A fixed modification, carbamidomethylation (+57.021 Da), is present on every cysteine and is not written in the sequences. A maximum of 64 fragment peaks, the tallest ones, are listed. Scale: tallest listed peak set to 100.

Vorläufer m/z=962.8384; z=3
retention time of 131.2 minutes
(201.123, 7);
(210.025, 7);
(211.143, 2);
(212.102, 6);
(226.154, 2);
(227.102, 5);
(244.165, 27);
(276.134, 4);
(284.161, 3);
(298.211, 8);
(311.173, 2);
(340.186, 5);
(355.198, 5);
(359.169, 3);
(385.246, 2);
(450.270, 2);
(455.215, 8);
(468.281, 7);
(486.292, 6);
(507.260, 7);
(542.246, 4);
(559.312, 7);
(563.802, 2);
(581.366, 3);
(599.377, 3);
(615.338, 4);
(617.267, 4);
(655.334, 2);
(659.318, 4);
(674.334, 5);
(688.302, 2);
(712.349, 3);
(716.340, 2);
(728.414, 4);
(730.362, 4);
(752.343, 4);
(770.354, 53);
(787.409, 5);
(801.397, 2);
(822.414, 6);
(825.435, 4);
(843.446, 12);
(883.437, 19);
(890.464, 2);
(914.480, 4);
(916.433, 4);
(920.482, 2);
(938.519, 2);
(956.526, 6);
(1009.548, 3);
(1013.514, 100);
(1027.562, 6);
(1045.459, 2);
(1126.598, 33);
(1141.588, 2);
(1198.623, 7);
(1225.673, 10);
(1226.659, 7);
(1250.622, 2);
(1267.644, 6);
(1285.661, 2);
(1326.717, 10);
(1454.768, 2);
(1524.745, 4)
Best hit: LAISTLEDLANGSFQTVIPEIDSLDPK
Estimated confidence: 0.99
Could also be: n/a
Mods: none
Molecular formula: C128H208N30O45
Theoretical neutral mass: 2885.4910 Da
Precursor error: +0.8 ppm
Intensity explained: 67%
Backbone bonds with an ion: 19 of 26
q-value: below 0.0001
Source protein: 2-oxoglutarate dehydrogenase E1 component (sucA, Q9I3D3)
Location: 794-820
Species: Pseudomonas aeruginosa
Fragment matches:
y(9)	1013.514
y(10)	1126.598
y(2)	244.165
b(8)	843.446
y(11)	1225.673
y(12)	1326.717
b(3)	298.211
PEID internal	455.215
b(5)-18	468.281
y(9)^2+	507.260
IS internal	201.123
y(5)	559.312
b(12)	1198.623
b(9)	956.526
b(5)	486.292
b(13)-18	1267.644
b(10)	1027.562
IPE internal	340.186
PE internal	227.102
y(7)	787.409
y(6)	674.334
b(8)-18	825.435
b(7)	728.414
PEIDS internal	542.246
FQ internal	276.134
b(10)-18	1009.548
b(6)-18	581.366
b(6)	599.377
b(4)	385.246
b(9)-18	938.519
IP internal	211.143
y(2)-18	226.154
b(13)	1285.661
y(13)	1454.768
y(10)^2+	563.802

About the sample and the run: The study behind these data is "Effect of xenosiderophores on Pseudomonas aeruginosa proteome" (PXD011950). Source organism: Pseudomonas aeruginosa PAO1. Recorded for this sample: strain: PAO1; material: cell lysate; medium: iron-starvation medium. The protein sample was treated with trypsin for digestion. Instrument used: Q Exactive.